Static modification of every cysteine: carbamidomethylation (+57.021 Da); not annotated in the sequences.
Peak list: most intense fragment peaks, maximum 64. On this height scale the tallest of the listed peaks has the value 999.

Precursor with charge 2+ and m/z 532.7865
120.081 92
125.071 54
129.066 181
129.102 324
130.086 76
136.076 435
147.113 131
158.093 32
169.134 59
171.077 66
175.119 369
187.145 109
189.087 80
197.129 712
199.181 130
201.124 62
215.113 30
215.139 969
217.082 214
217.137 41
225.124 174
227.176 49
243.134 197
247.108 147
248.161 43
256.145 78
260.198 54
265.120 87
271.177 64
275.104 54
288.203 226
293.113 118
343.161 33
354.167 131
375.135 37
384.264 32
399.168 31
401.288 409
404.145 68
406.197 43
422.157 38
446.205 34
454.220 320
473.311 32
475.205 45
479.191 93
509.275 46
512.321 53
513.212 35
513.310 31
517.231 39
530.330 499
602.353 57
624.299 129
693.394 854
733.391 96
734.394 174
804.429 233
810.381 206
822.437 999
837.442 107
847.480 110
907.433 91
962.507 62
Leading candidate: EIEYELLR
Estimated confidence: secure
Alternatives: -
PTMs: none
Error: +3.3 ppm
Explained intensity: 59%
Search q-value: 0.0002
Measured neutral mass: 1063.558 Da
Residues the ladder does not order: E1-I2
Fragment ions:
m/z 175.119: y1
m/z 288.203: y2
m/z 401.288: y3
m/z 530.330: y4
m/z 693.394: y5
m/z 822.437: y6
m/z 243.134: b2
m/z 158.093: y1-17
m/z 271.177: y2-17
m/z 384.264: y3-17
m/z 512.321: y4-18
m/z 804.429: y6-18
m/z 225.124: b2-18
m/z 354.167: b3-18
m/z 517.231: b4-18
m/z 215.139: a2
m/z 199.181: LL-28 internal
m/z 227.176: LL internal
m/z 265.120: EY-28 internal
m/z 275.104: EY-18 internal
m/z 293.113: EY internal
m/z 404.145: EYE-18 internal
m/z 406.197: IEY internal
m/z 422.157: EYE internal
m/z 136.076: immonium Y

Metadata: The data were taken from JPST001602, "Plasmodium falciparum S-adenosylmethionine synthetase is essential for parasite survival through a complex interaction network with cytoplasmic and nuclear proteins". Sample details: organism: Plasmodium falciparum; strain: NF54; extract: streptavidin pull-down of biotinylated proteins; method: nanoLC-MS/MS Orbitrap Exploris 480 DDA positive mode. Proteolysis: trypsin. The fragments were produced by HCD.